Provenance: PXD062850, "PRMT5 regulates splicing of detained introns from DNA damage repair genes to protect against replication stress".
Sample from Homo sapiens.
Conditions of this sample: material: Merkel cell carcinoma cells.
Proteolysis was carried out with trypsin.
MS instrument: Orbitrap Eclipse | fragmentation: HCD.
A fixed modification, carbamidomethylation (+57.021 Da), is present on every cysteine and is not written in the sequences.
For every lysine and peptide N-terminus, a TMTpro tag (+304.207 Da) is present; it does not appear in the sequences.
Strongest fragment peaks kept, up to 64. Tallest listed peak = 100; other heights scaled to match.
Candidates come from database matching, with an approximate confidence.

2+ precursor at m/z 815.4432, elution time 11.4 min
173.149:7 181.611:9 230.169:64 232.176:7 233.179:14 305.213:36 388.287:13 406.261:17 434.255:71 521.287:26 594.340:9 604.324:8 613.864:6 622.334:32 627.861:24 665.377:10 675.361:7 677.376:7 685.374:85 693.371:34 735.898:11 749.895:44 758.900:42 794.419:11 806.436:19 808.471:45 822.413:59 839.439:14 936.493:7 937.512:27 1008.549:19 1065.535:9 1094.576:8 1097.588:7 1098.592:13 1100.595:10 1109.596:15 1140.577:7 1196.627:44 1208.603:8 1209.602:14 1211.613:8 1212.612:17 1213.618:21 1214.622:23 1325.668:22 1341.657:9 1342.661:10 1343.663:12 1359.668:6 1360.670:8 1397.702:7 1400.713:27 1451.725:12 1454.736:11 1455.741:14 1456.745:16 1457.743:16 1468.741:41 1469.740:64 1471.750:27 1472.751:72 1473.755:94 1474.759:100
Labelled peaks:
  808.471 y4
  937.512 y5
  1008.549 y6
  1109.596 y7
  1196.627 y8
  434.255 b1
  521.287 b2
  622.334 b3
  693.371 b4
  822.413 b5
  627.861 b6++
  685.374 b7++
  749.895 b8++
  604.324 b3-H2O
  675.361 b4-H2O
  406.261 a1
  594.340 a3
  665.377 a4
  794.419 a5
  806.436 precursor-H2O++
  677.376 internal-EKD
  305.213 intact tag
Best candidate: ESTAEKDEL, probability 0.99
PTMs: only the fixed ones; Theoretical neutral mass: 1628.8754 Da; Bond coverage: 8 of 8; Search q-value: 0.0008; Precursor neutral mass: 1628.872 Da; Order not shown by the fragments: none